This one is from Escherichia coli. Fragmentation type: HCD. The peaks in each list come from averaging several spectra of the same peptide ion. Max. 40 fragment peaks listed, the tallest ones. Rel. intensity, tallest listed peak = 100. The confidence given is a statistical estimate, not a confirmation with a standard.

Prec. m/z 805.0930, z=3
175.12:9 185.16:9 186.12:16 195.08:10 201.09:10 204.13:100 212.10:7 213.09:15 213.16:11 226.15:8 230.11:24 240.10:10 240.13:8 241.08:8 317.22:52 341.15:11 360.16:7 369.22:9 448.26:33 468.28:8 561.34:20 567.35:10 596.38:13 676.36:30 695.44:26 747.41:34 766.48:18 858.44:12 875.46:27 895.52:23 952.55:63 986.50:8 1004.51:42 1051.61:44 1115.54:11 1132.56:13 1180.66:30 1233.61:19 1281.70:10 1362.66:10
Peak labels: 185.16: int IV-CO, 186.12: y2-H2O, 201.09: int AE, 204.13: y2, 212.10: int TQ-H2O, 213.16: int IV, 226.15: b2, 230.11: int TQ, 317.22: y3, 360.16: int DLM, 448.26: y4, 468.28: int PGLSI, 561.34: y5, 567.35: int PGLSIV, 596.38: b6, 676.36: y6, 695.44: b7, 747.41: y7, 766.48: b8, 858.44: y8-NH3, 875.46: y8, 895.52: b9, 952.55: b10, 986.50: y9-H2O, 1004.51: y9, 1051.61: b11, 1115.54: y10-NH3, 1132.56: y10, 1180.66: b12, 1233.61: y11, 1281.70: b13, 1362.66: y12
Proposed peptide: KPGLSIVAEGVETQEQADLMIGK (99%)
PTMs: none; Theoretical neutral mass: 2412.2570 Da; Matched intensity: 90%; Cleavages seen: 17 of 22; Source protein: Cyclic di-GMP phosphodiesterase PdeL (pdeL, P21514); Location: 311-333; Residues whose order the peaks leave open: K1-P2, G3-I6, G22-K23